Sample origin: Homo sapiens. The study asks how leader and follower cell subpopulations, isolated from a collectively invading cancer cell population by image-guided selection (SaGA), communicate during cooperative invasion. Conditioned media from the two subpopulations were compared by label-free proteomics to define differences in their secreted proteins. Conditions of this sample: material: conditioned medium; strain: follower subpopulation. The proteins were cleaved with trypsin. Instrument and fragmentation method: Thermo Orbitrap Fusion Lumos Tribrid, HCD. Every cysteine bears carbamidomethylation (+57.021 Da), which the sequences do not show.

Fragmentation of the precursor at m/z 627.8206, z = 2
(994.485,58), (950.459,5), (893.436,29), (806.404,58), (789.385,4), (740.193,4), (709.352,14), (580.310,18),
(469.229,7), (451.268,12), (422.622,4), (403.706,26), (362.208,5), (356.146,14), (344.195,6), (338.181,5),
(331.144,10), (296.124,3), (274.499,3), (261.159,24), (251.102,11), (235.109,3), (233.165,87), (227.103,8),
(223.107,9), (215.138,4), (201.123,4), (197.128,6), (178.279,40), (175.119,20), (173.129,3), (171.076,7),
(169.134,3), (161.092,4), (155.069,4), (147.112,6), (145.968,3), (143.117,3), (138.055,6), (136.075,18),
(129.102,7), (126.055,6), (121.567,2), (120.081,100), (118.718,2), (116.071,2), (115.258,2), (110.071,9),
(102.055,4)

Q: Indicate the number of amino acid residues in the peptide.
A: Length: 10 residues.

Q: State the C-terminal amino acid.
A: R (arginine).

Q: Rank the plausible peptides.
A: FLTSPEELYR
How sure: 99%
Other possibilities: -

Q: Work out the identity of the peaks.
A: 102.055 E immonium, 120.081 F immonium, 136.075 Y immonium, 175.119 y1, 197.128 internal LT-H2O, 215.138 internal LT, 227.103 internal PE, 233.165 a2, 261.159 b2, 338.181 y2, 344.195 b3-H2O, 356.146 internal PEE, 362.208 b3, 403.706 y6(2+), 451.268 y3, 469.229 internal PEEL, 580.310 y4, 709.352 y5, 789.385 y6-NH3, 806.404 y6, 893.436 y7, 994.485 y8

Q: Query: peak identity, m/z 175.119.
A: m/z 175.119 represents y1, namely the last residue (R), charge 1+.

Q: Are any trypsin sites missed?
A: No missed cleavages.